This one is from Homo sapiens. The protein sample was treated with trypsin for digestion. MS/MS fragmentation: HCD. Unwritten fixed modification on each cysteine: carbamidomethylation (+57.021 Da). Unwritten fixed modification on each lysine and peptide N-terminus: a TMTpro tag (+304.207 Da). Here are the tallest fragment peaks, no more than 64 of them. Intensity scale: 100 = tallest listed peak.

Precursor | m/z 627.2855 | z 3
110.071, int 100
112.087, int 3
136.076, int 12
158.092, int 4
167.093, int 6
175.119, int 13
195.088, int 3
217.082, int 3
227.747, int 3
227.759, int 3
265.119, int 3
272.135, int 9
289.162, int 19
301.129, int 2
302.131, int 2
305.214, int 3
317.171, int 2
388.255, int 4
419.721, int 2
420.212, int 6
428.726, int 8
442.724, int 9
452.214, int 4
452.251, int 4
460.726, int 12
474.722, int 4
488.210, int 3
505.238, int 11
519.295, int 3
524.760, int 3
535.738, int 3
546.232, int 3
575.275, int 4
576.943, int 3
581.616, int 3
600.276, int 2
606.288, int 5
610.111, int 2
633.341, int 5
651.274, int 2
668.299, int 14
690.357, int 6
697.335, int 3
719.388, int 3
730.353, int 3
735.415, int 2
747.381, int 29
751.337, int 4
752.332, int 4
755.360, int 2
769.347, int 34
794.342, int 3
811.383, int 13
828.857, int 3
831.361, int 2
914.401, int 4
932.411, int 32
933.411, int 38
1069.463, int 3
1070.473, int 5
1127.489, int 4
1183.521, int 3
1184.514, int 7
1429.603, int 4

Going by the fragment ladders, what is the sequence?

Precursor at m/z 627.2855 and 3+, hence neutral mass 1878.835 Da.

Beginning at water plus a proton (19.018), read the y ions from the C-terminus:
y1 175.119: +156.101 = R
y2 289.162: +114.043 = N
y4 505.238: +216.076 = perhaps D + T, or E + S (order unknown)
y5 668.299: +163.061 = Y
y6 769.347: +101.048 = T
y7 932.411: +163.064 = Y
y8 1069.463: +137.052 = H
y(n) 1183.521: +114.058 = a mass that would fit N, or G + G
From: last y ion; to: whole peptide (MH+); difference: 696.32 = unidentified residues

Reading the b ions from the N-terminus, with a proton (1.007) as the start:
b1 452.251: +451.244 = M(+15.99) with the terminal +304.21
b3 697.335: +245.084 = perhaps M + N (order unknown)
b(n) 811.383: +114.048 = a mass that would fit N, or G + G

So far the sequence reads M[+15.9949]<gap 245.084><gap 114.048>HYTY<gap 216.076>NR, with masses in place of the unread parts.

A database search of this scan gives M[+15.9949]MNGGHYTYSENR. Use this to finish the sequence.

245.084: MN, 245.083 by calculation
114.048: GG, 114.043 by calculation
216.076: SE, 216.075 by calculation
The peptide's calculated mass is 1878.831 Da.

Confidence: 0.95
Ion assignments: [(110.071, "immonium H"), (112.087, "immonium R-NH3"), (136.076, "immonium Y"), (158.092, "y1-NH3"), (167.093, "internal GH-CO"), (175.119, "y1"), (195.088, "internal GH"), (217.082, "internal SE"), (265.119, "internal YT"), (272.135, "y2-NH3"), (289.162, "y2"), (301.129, "internal HY"), (305.214, "whole tag"), (452.251, "b1"), (474.722, "b6 2+"), (488.210, "y4-NH3"), (505.238, "y4"), (519.295, "b2-CH4SO"), (651.274, "y5-NH3"), (668.299, "y5"), (690.357, "b4-CH4SO"), (697.335, "b3"), (747.381, "b5-CH4SO"), (751.337, "y6-H2O"), (769.347, "y6"), (794.342, "b5-NH3"), (811.383, "b5"), (914.401, "y7-H2O"), (932.411, "y7"), (1069.463, "y8"), (1183.521, "y10")]